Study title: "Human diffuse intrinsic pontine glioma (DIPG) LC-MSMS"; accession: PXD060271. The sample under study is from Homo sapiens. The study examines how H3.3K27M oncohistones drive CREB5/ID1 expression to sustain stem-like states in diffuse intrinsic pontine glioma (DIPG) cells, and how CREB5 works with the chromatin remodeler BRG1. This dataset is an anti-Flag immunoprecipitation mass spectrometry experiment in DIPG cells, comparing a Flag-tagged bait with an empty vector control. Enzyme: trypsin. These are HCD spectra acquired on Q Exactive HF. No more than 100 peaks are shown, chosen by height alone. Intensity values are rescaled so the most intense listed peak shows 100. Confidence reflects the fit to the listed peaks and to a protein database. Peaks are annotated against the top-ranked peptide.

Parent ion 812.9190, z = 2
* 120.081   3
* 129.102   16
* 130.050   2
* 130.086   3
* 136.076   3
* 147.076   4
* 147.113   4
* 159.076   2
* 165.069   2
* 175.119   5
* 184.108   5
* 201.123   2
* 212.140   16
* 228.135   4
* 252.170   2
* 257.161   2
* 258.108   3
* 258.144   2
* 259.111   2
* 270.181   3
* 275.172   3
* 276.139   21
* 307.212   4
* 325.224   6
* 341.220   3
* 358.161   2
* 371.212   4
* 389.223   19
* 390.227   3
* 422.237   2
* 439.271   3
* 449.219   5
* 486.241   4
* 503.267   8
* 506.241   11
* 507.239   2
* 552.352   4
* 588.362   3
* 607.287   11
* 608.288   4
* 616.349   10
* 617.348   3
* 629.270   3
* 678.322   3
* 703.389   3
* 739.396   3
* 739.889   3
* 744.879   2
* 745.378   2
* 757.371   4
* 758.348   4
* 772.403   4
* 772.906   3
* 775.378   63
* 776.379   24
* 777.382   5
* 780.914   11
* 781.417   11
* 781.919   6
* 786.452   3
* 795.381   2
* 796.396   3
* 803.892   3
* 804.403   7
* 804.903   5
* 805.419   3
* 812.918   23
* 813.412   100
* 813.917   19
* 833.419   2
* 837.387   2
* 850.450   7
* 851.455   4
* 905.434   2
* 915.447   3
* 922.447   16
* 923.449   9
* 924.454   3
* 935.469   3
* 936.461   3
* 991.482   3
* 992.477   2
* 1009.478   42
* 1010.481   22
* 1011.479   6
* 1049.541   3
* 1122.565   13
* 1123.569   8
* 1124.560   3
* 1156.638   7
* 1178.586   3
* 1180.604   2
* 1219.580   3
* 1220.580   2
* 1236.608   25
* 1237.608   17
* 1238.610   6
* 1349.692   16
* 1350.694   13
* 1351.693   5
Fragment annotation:
120.081 → F immonium
129.102 → y1-H2O
130.086 → y1-NH3
147.113 → y1
159.076 → internal-TG
201.123 → internal-IS
212.140 → b2-CH4SO
228.135 → internal-LN
257.161 → y2-H2O
258.144 → y2-NH3
275.172 → y2
276.139 → b2
325.224 → b3-CH4SO
341.220 → internal-LNI
371.212 → b3-H2O
389.223 → b3
390.227 → b3 13C
449.219 → y3
486.241 → b4-NH3
503.267 → b4
506.241 → y4
552.352 → b5-CH4SO
607.287 → y5
608.288 → y5 13C
616.349 → b5
617.348 → b5 13C
629.270 → internal-PATGC[Propionamide]Q
678.322 → y6
703.389 → b6
739.396 → y13++
757.371 → y7-H2O
758.348 → y7-NH3
775.378 → y7
776.379 → y7 13C
777.382 → y7 13C2
780.914 → p-CH4SO++
781.417 → p-CH4SO++ 13C
781.919 → p-CH4SO++ 13C2
786.452 → b7-CH4SO
804.403 → p-NH3++
804.903 → p-NH3++ 13C
812.918 → p++
833.419 → b7-NH3
850.450 → b7
851.455 → b7 13C
922.447 → y8
923.449 → y8 13C
924.454 → y8 13C2
1009.478 → y9
1010.481 → y9 13C
1011.479 → y9 13C2
1122.565 → y10
1123.569 → y10 13C
1219.580 → y11-NH3
1220.580 → y11-NH3 13C
1236.608 → y11
1237.608 → y11 13C
1238.610 → y11 13C2
1349.692 → y12
1350.694 → y12 13C
1351.693 → y12 13C2
Shortlist: {"M[Oxidation]KLNISFPATGC[Propionamide]QK": "90%"}
Mods: oxidation on M1 and propionamide on C12 | Chemical formula: C70H117N19O21S2 | Theoretical neutral mass: 1623.8113 Da | Error: +7.5 ppm | Intensity explained: 71% | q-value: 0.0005 | Observed mass: 1623.823 Da | Order not shown by the fragments: none